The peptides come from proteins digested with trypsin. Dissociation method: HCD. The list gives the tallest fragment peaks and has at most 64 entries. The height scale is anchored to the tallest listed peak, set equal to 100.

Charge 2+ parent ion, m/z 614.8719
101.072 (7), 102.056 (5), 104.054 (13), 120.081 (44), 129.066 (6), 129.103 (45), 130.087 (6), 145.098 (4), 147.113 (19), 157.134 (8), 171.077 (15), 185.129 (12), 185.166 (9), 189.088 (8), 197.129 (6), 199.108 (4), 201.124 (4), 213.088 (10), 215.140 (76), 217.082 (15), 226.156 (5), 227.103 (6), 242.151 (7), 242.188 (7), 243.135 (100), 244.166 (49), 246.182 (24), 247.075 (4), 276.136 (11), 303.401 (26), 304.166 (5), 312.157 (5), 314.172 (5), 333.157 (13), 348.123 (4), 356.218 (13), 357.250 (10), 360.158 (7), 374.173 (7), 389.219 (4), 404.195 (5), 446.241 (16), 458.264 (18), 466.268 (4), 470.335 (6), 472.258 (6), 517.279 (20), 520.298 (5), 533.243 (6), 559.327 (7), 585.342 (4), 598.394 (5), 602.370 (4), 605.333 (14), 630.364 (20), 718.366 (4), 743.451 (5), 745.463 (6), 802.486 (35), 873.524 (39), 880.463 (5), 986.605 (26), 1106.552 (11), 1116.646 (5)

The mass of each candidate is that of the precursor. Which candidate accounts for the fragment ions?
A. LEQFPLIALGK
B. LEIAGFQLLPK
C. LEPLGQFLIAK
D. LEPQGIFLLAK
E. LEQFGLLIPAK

B
Matched ions (b and y): 3 for A, 11 for B, 3 for C, 3 for D and 3 for E.

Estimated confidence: 99%
Fragment ions:
y1+ 147.11
y2+ 244.17
y3+ 357.25
y4+ 470.34
y5+ 598.39
y6+ 745.46
y7+ 802.49
y8+ 873.52
y9+ 986.61
b2+ 243.14
b3+ 356.22
y1-H2O+ 129.10
y1-NH3+ 130.09
y2-H2O+ 226.16
b5-H2O+ 466.27
a2+ 215.14
internal AG 129.07
internal IA-CO 157.13
internal IA 185.13
internal QL 242.15
internal FQ 276.14
internal EIA 314.17
internal GFQ 333.16
internal FQL 389.22
internal AGFQ 404.20
internal GFQL 446.24
Q immonium 101.07
E immonium 102.06
F immonium 120.08
Likely interfering peptide: TDMLKFPEFQFPDVK, charge 3, m/z 614.65; its peaks: b2+ 217.08, y2+ 246.18, b3+ 348.12, y4+ 458.26, y5+ 605.33, y7+ 880.46, y9+ 1106.55